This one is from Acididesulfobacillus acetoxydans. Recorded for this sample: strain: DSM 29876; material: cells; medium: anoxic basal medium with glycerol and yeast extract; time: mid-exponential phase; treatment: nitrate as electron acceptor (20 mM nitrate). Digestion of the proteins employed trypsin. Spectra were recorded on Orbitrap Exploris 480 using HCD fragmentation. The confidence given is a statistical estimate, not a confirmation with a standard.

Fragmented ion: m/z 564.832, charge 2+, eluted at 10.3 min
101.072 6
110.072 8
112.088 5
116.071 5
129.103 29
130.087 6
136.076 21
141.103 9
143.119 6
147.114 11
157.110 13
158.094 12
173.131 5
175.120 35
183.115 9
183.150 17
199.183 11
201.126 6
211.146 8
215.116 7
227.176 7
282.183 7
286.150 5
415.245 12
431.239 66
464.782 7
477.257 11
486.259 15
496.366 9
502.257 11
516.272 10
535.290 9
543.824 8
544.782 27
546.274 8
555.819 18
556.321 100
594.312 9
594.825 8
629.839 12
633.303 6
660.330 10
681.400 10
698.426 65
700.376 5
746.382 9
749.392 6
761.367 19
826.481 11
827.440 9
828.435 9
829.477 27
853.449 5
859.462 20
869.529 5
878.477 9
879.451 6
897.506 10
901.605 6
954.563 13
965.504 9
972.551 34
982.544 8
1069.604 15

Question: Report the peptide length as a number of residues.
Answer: 10 amino acid residues.

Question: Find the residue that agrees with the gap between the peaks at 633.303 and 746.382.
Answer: Here the gap is 113.079, a match for leucine or isoleucine (L/I) with its residue mass of 113.084.

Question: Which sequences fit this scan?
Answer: RILISDQAGR
Confidence in the match: 99%

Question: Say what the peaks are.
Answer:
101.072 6 imm(Q)
110.072 8 ?
112.088 5 imm(R-NH3)
116.071 5 ?
129.103 29 ?
130.087 6 ?
136.076 21 ?
141.103 9 ?
143.119 6 ?
147.114 11 ?
157.110 13 y1-H2O
158.094 12 y1-NH3
173.131 5 internal IS-CO
175.120 35 y1
183.115 9 internal IS-H2O
183.150 17 ?
199.183 11 internal IL-CO
201.126 6 internal IS
211.146 8 ?
215.116 7 y2-NH3
227.176 7 internal IL
282.183 7 ?
286.150 5 y3-NH3
415.245 12 ?
431.239 66 y4
464.782 7 ?
477.257 11 ?
486.259 15 ?
496.366 9 b4
502.257 11 ?
516.272 10 ?
535.290 9 ?
543.824 8 ?
544.782 27 ?
546.274 8 ?
555.819 18 precursor-H2O^2
556.321 100 precursor-NH3^2
594.312 9 ?
594.825 8 ?
629.839 12 ?
633.303 6 y6
660.330 10 ?
681.400 10 b6-NH3
698.426 65 b6
700.376 5 ?
746.382 9 y7
749.392 6 ?
761.367 19 ?
826.481 11 b7
827.440 9 ?
828.435 9 ?
829.477 27 ?
853.449 5 ?
859.462 20 y8
869.529 5 a8
878.477 9 ?
879.451 6 ?
897.506 10 b8
901.605 6 ?
954.563 13 ?
965.504 9 ?
972.551 34 y9
982.544 8 ?
1069.604 15 ?

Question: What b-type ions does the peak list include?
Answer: b4, b6, b7 and b8.